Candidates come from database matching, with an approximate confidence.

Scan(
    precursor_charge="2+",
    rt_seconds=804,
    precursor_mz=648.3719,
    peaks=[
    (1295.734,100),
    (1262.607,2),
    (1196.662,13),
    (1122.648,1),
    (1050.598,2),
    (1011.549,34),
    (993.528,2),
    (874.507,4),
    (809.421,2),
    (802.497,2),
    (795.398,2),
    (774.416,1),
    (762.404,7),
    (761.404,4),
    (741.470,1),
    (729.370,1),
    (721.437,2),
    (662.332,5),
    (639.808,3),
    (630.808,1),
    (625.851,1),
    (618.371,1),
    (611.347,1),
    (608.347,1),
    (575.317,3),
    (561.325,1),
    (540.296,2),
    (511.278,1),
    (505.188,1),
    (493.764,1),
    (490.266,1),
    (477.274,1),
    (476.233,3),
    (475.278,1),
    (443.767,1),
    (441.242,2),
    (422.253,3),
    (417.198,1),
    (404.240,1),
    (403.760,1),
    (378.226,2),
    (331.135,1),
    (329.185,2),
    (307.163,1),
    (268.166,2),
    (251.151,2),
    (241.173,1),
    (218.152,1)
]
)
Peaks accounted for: y2 +AK = 218.152, y4 +EE = 476.233, y6 +SV = 662.332, y7 +V = 761.404, y9 +HL = 1011.549, y10 +K(cam) = 1196.662, b3 +VK(cam)H = 422.253, b6 +LVS = 721.437, b8^2+ +VE = 475.278, b10^2+ +EA = 575.317, y3-H2O = 329.185, y9-H2O = 993.528, b2-NH3 = 268.166, b3-H2O = 404.240, b7-H2O = 802.497, precursor = 1295.734
Assignment: VK(cam)HLVSVEEAK
ID confidence: fairly confident
Modifications: carbamidomethylation on K2; Calculated mass: 1294.7245 Da; Precursor mass error: +3.7 ppm; Cleavages seen: 10 of 10; Protein match: Large ribosomal subunit protein uL30 (rpmD, A5FN03); Species: Flavobacterium johnsoniae; Stretches of unproven order: none

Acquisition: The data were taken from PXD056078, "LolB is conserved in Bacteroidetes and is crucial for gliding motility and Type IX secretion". The sample material stems from Flavobacterium johnsoniae. Enzyme used for proteolysis: trypsin. Note that the instrument was timsTOF Pro.